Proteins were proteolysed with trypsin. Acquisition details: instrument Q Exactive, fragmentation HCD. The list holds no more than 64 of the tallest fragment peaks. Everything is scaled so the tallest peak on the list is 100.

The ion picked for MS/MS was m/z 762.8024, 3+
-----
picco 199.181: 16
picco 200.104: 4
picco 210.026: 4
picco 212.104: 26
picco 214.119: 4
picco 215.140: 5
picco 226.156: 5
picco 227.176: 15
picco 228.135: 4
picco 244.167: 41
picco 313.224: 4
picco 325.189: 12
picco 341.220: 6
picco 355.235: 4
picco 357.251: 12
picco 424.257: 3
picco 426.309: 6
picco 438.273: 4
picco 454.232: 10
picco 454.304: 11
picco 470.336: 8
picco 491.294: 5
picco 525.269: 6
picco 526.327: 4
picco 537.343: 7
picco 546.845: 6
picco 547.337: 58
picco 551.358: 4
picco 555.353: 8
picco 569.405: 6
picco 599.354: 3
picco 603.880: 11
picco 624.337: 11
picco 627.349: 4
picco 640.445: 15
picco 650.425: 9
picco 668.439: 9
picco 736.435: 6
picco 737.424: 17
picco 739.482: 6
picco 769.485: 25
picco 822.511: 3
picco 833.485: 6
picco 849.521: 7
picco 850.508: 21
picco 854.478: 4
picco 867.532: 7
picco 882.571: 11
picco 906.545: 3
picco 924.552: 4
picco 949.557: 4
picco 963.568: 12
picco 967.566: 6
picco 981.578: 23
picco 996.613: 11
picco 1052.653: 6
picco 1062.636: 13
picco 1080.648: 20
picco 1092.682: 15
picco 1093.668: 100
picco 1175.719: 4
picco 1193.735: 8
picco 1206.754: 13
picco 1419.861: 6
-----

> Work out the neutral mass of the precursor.
From (m/z − 1.00728) × 3 we get 2285.385 Da.

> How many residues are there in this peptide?
23 residues long.

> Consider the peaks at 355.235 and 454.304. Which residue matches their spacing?
They sit 99.069 apart, and that matches valine (V) (residue mass 99.068).

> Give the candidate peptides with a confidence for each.
LLAGVTIAQGGVLPNIQ[+0.9840]AVLLPK (confidence 0.99)

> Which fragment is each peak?
m/z 199.181: a2
m/z 200.104: internal-AQ
m/z 212.104: internal-PN
m/z 214.119: internal-GGV
m/z 215.140: internal-TI
m/z 226.156: y2-H2O
m/z 227.176: b2
m/z 228.135: internal-NI
m/z 244.167: y2
m/z 325.189: internal-LPN
m/z 341.220: internal-LAGV
m/z 355.235: b4
m/z 357.251: y3
m/z 424.257: internal-VLPN
m/z 426.309: a5
m/z 438.273: internal-LPNI
m/z 454.232: internal-PNIQ[+0.9840]
m/z 454.304: b5
m/z 470.336: y4
m/z 525.269: internal-PNIQ[+0.9840]A
m/z 537.343: b6-H2O
m/z 547.337: y10^2+
m/z 555.353: b6
m/z 569.405: y5
m/z 603.880: y11^2+
m/z 624.337: internal-PNIQ[+0.9840]AV
m/z 640.445: y6
m/z 650.425: b7-H2O
m/z 668.439: b7
m/z 739.482: b8
m/z 769.485: y7
m/z 849.521: b9-H2O
m/z 850.508: b9-NH3
m/z 867.532: b9
m/z 882.571: y8
m/z 906.545: b10-H2O
m/z 924.552: b10
m/z 963.568: b11-H2O
m/z 981.578: b11
m/z 996.613: y9
m/z 1052.653: a12
m/z 1062.636: b12-H2O
m/z 1080.648: b12
m/z 1093.668: y10
m/z 1175.719: b13-H2O
m/z 1193.735: b13
m/z 1206.754: y11
m/z 1419.861: y14